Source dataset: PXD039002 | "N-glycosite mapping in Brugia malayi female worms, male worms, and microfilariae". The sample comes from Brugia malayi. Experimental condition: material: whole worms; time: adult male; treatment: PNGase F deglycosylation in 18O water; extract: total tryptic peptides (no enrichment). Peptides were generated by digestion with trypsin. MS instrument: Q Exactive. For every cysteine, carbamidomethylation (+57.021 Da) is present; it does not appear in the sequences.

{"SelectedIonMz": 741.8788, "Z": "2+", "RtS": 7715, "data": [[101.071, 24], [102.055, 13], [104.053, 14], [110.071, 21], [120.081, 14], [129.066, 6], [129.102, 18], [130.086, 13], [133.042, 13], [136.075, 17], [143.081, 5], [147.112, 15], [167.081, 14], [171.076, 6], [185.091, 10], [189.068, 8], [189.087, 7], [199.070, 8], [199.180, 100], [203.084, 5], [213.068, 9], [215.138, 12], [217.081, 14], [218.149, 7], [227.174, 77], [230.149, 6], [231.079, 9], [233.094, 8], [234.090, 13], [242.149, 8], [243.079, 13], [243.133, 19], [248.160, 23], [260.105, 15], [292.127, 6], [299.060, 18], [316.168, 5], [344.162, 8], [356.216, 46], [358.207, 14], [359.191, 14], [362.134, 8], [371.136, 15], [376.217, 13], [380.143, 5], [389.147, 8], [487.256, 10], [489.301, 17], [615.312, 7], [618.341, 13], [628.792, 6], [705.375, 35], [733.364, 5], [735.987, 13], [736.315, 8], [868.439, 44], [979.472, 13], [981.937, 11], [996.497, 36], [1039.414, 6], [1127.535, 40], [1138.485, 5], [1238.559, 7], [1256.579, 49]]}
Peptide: LLEMQYSELQTK, 99%
Calculated monoisotopic mass: 1481.7436 Da
Precursor mass error: -0.4 ppm
Matched intensity: 78%
Protein: BMA-MYO-3 (Bma-myo-3, A0A1P6BIP7)
Taxon: Brugia malayi
Measured neutral mass: 1481.743 Da
Fragment annotation: 101.071 -> imm. Q, 102.055 -> imm. E, 104.053 -> imm. M, 129.102 -> y1-H2O, 130.086 -> y1-NH3, 136.075 -> imm. Y, 147.112 -> y1, 189.087 -> SE-CO internal, 199.070 -> SE-H2O internal, 199.180 -> a2, 215.138 -> LE-CO internal, 217.081 -> SE internal, 227.174 -> b2, 230.149 -> y2-H2O, 242.149 -> LQ internal, 243.133 -> LE internal, 248.160 -> y2, 260.105 -> MQ internal, 292.127 -> QY internal, 356.216 -> b3, 358.207 -> y3-H2O, 359.191 -> y3-NH3, 362.134 -> YSE-H2O internal, 371.136 -> EMQ-H2O internal, 376.217 -> y3, 380.143 -> YSE internal, 389.147 -> EMQ internal, 487.256 -> b4, 489.301 -> y4, 615.312 -> b5, 618.341 -> y5, 628.792 -> y10^2+, 705.375 -> y6, 733.364 -> precursor-NH3^2+, 868.439 -> y7, 979.472 -> y8-NH3, 996.497 -> y8, 1127.535 -> y9, 1238.559 -> y10-H2O, 1256.579 -> y10